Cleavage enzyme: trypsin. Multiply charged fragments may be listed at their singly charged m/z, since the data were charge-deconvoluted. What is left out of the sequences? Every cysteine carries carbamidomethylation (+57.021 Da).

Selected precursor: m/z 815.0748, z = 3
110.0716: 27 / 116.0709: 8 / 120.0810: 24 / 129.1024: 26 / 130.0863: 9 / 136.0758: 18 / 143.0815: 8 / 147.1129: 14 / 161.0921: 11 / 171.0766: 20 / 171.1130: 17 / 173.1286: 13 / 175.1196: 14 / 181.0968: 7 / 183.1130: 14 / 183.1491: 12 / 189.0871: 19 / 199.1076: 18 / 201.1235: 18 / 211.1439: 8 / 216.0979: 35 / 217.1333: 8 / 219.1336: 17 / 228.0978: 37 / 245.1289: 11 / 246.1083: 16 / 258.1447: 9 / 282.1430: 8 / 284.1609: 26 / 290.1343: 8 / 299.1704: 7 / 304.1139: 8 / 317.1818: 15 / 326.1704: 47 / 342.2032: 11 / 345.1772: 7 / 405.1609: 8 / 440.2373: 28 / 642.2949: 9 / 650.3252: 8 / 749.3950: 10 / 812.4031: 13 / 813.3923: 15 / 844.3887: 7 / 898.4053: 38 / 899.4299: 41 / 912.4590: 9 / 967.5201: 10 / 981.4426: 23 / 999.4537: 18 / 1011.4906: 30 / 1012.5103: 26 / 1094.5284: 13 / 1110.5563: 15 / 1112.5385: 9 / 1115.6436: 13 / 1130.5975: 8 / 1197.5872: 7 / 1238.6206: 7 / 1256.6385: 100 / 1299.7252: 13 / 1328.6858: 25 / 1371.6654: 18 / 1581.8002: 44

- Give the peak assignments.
  110.0716 (H immonium); 120.0810 (F immonium); 161.0921 (a2); 171.0766 (b2-H2O); 171.1130 (int. GL); 173.1286 (int. VT-CO); 175.1196 (y1); 183.1130 (int. VT-H2O); 183.1491 (int. LP-CO); 189.0871 (b2); 201.1235 (int. VT); 211.1439 (int. LP); 217.1333 (int. PF-CO); 228.0978 (b3-H2O); 245.1289 (int. PF); 246.1083 (b3); 258.1447 (int. TGV); 290.1343 (int. TST); 304.1139 (int. STD); 317.1818 (a4); 326.1704 (int. DLP); 345.1772 (b4); 405.1609 (int. TSTD); 440.2373 (y3); 642.2949 (y5); 812.4031 (y7); 899.4299 (y8); 1012.5103 (y9); 1238.6206 (y11-H2O); 1256.6385 (y11); 1371.6654 (y12); 1581.8002 (y14)

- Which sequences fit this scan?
  STGVTSTDLPLDPFLSGLSDHQR, 99%

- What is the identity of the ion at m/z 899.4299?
  The signal at m/z 899.4299 corresponds to y8, namely the last 8 residues (SGLSDHQR), charge 1+.

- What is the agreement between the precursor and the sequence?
  Using the theoretical m/z of 815.0748, one obtains an error of 0.0 ppm.

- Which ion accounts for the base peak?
  m/z 1256.6385, ion y11, the last 11 residues (PFLSGLSDHQR), charge 1+.

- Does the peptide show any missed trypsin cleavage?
  No.